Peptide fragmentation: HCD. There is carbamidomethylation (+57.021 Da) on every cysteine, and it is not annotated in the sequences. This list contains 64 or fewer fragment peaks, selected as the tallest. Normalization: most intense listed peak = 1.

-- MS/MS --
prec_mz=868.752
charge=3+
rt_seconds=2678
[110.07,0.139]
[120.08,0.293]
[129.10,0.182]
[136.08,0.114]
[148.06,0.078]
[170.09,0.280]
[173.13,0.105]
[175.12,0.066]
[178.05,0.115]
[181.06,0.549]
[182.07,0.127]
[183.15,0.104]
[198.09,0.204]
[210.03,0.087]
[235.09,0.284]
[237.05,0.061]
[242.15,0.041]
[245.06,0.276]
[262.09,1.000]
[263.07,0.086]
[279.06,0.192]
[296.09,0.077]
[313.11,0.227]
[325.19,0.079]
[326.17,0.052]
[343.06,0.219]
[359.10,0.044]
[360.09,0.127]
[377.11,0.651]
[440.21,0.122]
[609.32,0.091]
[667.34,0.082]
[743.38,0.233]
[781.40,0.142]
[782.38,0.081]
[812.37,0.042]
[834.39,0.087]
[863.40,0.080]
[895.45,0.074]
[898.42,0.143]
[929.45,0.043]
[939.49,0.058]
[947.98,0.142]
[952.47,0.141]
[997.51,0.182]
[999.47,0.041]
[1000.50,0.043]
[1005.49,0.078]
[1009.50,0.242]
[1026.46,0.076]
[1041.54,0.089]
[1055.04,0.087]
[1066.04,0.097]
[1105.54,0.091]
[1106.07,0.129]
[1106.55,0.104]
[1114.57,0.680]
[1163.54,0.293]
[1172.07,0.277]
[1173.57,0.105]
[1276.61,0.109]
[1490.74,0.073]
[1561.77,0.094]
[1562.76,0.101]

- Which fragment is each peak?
  148.06 = y1 +E, 235.09 = y2 +S, 609.32 = y5 +KFV, 898.42 = y8 +SSD, 1026.46 = y9 +Q, 1163.54 = y10 +H, 1276.61 = y11 +L, 1490.74 = y13 +TL, 1561.77 = y14 +A, 781.40 = y14^2, 952.47 = y17^2 +DNI, 1009.50 = y18^2 +N, 1066.04 = y19^2 +L, 1114.57 = y20^2 +P, 743.38 = y20^3, 1172.07 = y21^2 +D, 262.09 = b2 +NM(ox), 377.11 = b3 +D, 1000.50 = y18-H2O^2, 1105.54 = y20-H2O^2, 198.09 = b2-CH4SO, 245.06 = b2-NH3, 313.11 = b3-CH4SO, 359.10 = b3-H2O, 360.09 = b3-NH3, 263.07 = internal M(ox)D, 325.19 = internal PLN, 440.21 = internal DPLN, 667.34 = internal PLNDNI, 110.07 = H immonium, 120.08 = F immonium, 1562.76 = y14 isotope

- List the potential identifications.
  NM(ox)DPLNDNIATLLHQSSDKFVSE
How sure: 99%
Close rivals: nothing close